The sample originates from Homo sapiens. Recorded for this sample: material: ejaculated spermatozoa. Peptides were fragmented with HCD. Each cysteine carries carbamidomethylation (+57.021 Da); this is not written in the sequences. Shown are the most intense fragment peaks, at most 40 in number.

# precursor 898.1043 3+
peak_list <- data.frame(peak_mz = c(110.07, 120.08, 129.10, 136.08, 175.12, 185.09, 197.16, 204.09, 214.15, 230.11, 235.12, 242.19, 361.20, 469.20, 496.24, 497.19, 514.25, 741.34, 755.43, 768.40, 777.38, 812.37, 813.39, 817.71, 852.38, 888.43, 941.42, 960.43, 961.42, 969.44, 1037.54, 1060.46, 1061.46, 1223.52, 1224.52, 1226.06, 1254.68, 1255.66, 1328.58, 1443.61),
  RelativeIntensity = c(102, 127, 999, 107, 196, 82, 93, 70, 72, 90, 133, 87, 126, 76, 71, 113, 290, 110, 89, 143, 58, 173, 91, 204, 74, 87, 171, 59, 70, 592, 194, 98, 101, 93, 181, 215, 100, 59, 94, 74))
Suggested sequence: KIPSITDPHFIDNCIEAHNEWR (confidence 90%)
Share of listed intensity explained: 47%
Source protein: GLIPR1-like protein 1 (GLIPR1L1, Q6UWM5)
Residues: 24-45
Protein's organism: Homo sapiens
Neutral mass: 2691.291 Da
Explained peaks: 175.12 = y1 | 361.20 = y2 | 741.34 = y5 | 812.37 = y6 | 941.42 = y7 | 1328.58 = y10 | 1443.61 = y11 | 852.38 = y13++ | 969.44 = y15++ | 1226.06 = y20++ | 817.71 = y20+++ | 242.19 = b2 | 755.43 = b7 | 960.43 = y15-H2O++ | 514.25 = int(PSITD) | 110.07 = H immonium | 120.08 = F immonium